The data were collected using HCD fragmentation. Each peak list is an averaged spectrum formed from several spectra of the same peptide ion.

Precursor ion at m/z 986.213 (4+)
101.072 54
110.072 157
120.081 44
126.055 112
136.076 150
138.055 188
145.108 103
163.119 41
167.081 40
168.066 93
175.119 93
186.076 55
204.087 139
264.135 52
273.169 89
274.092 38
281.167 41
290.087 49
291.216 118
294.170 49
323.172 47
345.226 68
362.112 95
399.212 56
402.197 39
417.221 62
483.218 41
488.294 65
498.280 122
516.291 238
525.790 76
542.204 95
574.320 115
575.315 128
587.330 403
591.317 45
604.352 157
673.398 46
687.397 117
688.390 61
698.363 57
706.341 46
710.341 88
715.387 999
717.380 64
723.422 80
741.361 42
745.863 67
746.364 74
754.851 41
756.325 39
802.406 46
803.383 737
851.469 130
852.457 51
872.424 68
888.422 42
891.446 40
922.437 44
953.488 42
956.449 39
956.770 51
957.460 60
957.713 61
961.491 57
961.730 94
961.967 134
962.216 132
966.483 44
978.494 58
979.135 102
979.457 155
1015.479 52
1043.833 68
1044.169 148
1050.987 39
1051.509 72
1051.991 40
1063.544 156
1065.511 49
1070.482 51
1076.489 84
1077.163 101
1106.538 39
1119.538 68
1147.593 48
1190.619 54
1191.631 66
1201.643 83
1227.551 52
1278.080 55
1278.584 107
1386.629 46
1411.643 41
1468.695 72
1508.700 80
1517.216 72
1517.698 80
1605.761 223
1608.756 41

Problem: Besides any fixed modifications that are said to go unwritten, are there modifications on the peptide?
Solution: Yes, the peptide bears an iTRAQ 4-plex tag on the N-terminus, phosphorylation on S9 and carbamidomethylation on C24.

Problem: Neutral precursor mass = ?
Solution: Subtract 1.00728 from the m/z and multiply the result by 4: 3940.823 Da.

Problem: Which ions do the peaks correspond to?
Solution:
m/z 175.119: y1 +R
m/z 345.226: y3 +AV
m/z 575.315: y5 +TE
m/z 688.390: y6 +L
m/z 851.469: y7 +Y
m/z 966.483: y8 +D
m/z 1063.544: y9 +P
m/z 1411.643: y12 +SC[Carbamidomethyl]T
m/z 706.341: y12²⁺
m/z 1508.700: y13 +P
m/z 754.851: y13²⁺
m/z 1605.761: y14 +P
m/z 803.383: y14²⁺
m/z 922.437: y16²⁺ +TH
m/z 1015.479: y17²⁺ +W
m/z 1050.987: y18²⁺ +A
m/z 1119.538: y19²⁺ +H
m/z 1227.551: y21²⁺ +SE
m/z 1278.080: y22²⁺ +T
m/z 273.169: b1 +[iTRAQ4plex]-Q
m/z 417.221: b3 +GS
m/z 516.291: b4 +V
m/z 587.330: b5 +A
m/z 715.387: b6 +Q
m/z 1076.489: b9 +PPS[Phospho]
m/z 745.863: y13-H2O²⁺
m/z 399.212: b3-H2O
m/z 498.280: b4-H2O
m/z 698.363: b6-NH3
m/z 1051.509: b19-H3PO4²⁺
m/z 488.294: a4
m/z 687.397: a6
m/z 961.730: p-H3PO4⁴⁺
m/z 323.172: int QPP
m/z 362.112: int PPS[Phospho]
m/z 101.072: imm. Q
m/z 110.072: imm. H
m/z 136.076: imm. Y
m/z 145.108: tag ion
m/z 746.364: y13-H2O²⁺+i
m/z 961.967: p-H3PO4⁴⁺+i
m/z 962.216: p-H3PO4⁴⁺+2i
m/z 1278.584: y22²⁺+i

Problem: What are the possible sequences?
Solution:
- [iTRAQ4plex]-QGSVAQPPS[Phospho]PTLTSEHAWTHPPSC[Carbamidomethyl]TPDYLTEAVR (confidence 95%)

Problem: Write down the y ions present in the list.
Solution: y1, y3, y5, y6, y7, y8, y9, y12, y13, y14, y16, y17, y18, y19, y21 and y22.

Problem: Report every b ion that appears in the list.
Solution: b1, b3, b4, b5, b6 and b9.